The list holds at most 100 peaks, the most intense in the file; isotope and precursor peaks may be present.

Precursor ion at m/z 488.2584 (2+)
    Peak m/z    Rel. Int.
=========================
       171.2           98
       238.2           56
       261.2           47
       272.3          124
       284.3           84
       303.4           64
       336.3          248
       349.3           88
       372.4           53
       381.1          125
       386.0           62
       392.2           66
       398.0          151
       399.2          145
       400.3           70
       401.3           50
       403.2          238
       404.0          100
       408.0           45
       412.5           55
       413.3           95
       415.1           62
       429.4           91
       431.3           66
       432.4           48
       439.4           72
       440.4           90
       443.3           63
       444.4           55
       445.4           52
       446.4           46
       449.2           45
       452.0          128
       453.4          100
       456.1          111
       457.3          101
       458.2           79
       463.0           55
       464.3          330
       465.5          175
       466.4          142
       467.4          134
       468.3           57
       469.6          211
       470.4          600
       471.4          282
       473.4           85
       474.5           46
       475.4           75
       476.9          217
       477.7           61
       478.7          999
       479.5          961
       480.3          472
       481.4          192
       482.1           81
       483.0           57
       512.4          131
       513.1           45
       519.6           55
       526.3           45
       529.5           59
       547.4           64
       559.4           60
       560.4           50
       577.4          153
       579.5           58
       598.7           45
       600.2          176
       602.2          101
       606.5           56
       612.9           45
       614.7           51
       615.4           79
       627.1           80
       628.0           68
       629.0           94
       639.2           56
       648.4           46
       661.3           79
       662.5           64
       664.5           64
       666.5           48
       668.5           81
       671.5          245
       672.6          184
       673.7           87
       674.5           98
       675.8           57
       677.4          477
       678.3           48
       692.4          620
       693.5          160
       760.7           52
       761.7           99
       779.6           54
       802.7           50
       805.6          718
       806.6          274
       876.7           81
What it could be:
1. VAIDLDSSR (99%)
Chemical formula: C40H70N12O16; Mass error: -1.1 ppm; Backbone bonds with an ion: 5 of 8; Measured neutral mass: 974.502 Da
Interpreted peaks:
349.3,y3+
464.3,y4+
577.4,y5+
692.4,y6+
805.6,y7+
171.2,b2+
284.3,b3+
512.4,b5+
559.4,y5-H2O+
693.5,y6+ isotope
806.6,y7+ isotope

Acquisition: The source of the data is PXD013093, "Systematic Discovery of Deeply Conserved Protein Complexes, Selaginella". Taxon: Selaginella moellendorffii. Conditions of this sample: run type: fraction series; material: green tissue; extract: native protein extract, size exclusion chromatography; fraction: SEC fraction 30. The enzyme used for digestion was trypsin. Source instrument: Orbitrap Fusion Lumos. Fragment m/z values are accurate only to about 0.5.